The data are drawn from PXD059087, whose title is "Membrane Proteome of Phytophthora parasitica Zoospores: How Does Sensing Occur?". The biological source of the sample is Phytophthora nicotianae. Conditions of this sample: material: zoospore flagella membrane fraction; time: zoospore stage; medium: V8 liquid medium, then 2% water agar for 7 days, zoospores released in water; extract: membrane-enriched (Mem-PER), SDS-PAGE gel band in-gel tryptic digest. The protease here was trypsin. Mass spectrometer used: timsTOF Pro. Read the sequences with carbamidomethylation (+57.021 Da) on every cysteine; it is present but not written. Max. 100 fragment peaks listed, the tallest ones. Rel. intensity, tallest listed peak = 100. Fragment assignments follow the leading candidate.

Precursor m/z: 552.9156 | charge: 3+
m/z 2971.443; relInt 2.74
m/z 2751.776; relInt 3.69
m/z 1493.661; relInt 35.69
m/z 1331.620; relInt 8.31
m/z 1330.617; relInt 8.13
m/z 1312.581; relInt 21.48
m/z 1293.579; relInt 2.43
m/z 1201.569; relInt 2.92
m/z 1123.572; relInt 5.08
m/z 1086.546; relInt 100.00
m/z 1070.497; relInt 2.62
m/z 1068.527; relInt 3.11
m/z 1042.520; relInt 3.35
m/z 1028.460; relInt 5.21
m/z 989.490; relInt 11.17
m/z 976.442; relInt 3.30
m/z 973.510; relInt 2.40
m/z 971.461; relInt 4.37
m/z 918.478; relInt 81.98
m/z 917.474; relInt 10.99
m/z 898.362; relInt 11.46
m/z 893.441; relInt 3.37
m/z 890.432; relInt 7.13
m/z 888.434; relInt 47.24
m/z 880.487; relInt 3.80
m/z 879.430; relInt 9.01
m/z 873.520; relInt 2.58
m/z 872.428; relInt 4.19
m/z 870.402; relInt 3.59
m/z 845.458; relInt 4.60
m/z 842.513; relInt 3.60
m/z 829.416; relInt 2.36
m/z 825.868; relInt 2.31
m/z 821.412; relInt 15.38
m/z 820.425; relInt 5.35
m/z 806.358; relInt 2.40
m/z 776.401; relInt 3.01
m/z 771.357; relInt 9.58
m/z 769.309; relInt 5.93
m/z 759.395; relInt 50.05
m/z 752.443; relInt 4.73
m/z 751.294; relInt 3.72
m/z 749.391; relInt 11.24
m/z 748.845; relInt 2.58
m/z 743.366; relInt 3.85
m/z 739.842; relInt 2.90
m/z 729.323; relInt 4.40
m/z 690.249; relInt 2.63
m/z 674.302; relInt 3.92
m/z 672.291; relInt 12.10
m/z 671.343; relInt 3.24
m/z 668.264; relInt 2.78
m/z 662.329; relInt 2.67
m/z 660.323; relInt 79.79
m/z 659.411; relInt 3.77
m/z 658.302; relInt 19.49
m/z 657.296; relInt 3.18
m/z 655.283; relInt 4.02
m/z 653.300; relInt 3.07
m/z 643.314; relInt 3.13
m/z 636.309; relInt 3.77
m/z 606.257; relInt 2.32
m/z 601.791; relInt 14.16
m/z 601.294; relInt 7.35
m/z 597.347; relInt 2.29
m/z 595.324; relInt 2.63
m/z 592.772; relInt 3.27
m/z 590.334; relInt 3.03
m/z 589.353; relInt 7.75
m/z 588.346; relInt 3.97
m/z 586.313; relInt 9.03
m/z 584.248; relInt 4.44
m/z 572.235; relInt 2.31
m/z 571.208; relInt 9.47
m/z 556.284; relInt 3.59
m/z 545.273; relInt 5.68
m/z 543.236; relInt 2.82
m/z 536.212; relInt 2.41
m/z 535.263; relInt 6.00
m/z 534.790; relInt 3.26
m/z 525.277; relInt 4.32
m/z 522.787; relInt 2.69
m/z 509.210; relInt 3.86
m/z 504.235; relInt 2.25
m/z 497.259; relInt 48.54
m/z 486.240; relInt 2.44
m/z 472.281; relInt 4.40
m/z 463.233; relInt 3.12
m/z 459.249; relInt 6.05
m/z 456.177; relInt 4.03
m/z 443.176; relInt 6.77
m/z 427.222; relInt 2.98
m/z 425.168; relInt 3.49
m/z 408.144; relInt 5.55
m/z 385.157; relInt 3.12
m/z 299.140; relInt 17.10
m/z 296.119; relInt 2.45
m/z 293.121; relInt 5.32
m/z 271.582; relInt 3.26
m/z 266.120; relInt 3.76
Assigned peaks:
- y(4), 497.259
- y(5) +Y, 660.323
- y(6) +V, 759.395
- y(7) +E, 888.434
- y(8) +T, 989.490
- y(9) +P, 1086.546
- y(10) +D, 1201.569
- y(10)++, 601.294
- y(11) +E, 1330.617
- y(12) +Y, 1493.661
- b(3) +YYE, 456.177
- b(4) +D, 571.208
- b(5) +P, 668.264
- b(6) +T, 769.309
- b(7) +E, 898.362
- y(8)-H2O, 971.461
- y(8)-H2O++, 486.240
- y(9)-H2O, 1068.527
- y(9)-NH3++, 535.263
- y(10)-NH3++, 592.772
- y(11)-H2O, 1312.581
- y(11)-NH3++, 657.296
- b(6)-H2O, 751.294
- a(2), 299.140
- int YED, 408.144
- int PTEV, 427.222
- y(11) isotope, 1331.620
Proposed peptide: YYEDPTEVYGQHR [high]
Chemical formula: C74H101N19O25 | Bonds covered: 9 of 12 | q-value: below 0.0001 | Precursor neutral mass: 1655.725 Da